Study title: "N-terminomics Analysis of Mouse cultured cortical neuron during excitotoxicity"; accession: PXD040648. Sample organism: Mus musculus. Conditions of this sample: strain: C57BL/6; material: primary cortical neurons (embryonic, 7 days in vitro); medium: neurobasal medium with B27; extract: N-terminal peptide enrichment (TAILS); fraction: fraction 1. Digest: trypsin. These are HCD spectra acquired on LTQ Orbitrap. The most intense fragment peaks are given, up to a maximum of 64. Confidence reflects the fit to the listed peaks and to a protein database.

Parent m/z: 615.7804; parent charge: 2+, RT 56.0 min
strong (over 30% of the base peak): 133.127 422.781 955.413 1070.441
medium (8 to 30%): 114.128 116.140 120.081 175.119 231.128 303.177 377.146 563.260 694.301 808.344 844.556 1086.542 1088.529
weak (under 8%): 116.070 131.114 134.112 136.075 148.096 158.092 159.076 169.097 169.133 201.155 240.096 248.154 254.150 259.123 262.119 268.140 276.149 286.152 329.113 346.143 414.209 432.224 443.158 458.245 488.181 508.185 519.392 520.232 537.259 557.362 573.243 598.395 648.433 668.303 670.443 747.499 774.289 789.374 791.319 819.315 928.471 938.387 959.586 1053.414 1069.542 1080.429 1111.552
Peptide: [Dimethyl:2H(4)]-QDFNMMEQR (90%)
Mods: a deuterated dimethyl label on the N-terminus
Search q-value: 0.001
Source protein: Gamma-adducin (Add3, Q9QYB5)
Position in protein: 47-55
Observed mass: 1229.546 Da
Ion assignments: 133.127 = a1 | 1070.441 = y8 | 955.413 = y7 | 175.119 = y1 | 303.177 = y2 | 694.301 = y5 | 808.344 = y6 | 563.260 = y4 | 120.081 = imm F | 377.146 = internal-DFN | 286.152 = y2-17 | 791.319 = y6-17 | 259.123 = b2-17 | 1053.414 = y8-17 | 432.224 = y3 | 158.092 = y1-17 | 248.154 = a2 | 276.149 = b2 | 508.185 = internal-DFNM | 520.232 = b4-17 | 537.259 = b4 | 668.303 = b5 | 262.119 = internal-FN | 414.209 = y3-18 | 938.387 = y7-17